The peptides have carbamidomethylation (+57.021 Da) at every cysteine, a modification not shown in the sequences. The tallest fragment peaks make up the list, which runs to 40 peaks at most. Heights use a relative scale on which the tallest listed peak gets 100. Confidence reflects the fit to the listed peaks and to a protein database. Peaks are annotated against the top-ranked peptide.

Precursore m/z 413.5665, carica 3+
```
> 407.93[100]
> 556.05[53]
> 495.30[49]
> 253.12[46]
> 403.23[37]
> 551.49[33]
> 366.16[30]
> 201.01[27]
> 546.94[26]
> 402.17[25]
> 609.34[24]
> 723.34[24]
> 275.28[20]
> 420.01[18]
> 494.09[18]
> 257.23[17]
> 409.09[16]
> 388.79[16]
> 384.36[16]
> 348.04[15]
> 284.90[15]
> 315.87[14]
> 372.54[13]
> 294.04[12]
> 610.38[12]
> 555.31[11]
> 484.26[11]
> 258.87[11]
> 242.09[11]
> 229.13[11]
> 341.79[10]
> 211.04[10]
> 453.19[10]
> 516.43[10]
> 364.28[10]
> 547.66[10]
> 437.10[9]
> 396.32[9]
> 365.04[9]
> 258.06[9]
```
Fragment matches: 275.28 is y_2 +KK | 403.23 is y_3 +K | 516.43 is y_4 +L | 258.87 is y_4^2 | 315.87 is y_5^2 +N | 494.09 is y_8^2 +LEN | 551.49 is y_9^2 +D | 253.12 is b_2 +HD | 366.16 is b_3 +L | 495.30 is b_4 +E | 609.34 is b_5 +N | 723.34 is b_6 +N | 546.94 is b_9^2 +LKK | 257.23 is y_2-H2O | 407.93 is parent-H2O^3 | 610.38 is b_5 isotope
Call: HDLENNLKKK
Posterior probability: 99%
Not ruled out: none
Mods: none
Monoisotopic mass: 1237.6779 Da
Precursor error: -0.2 ppm
Bonds covered: 9 of 9

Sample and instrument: The analysed material came from Caenorhabditis elegans. Protease for the digest: trypsin. Mass spectrometer Orbitrap Fusion Lumos, fragmentation HCD. Expect fragment mass errors of up to 0.5 m/z.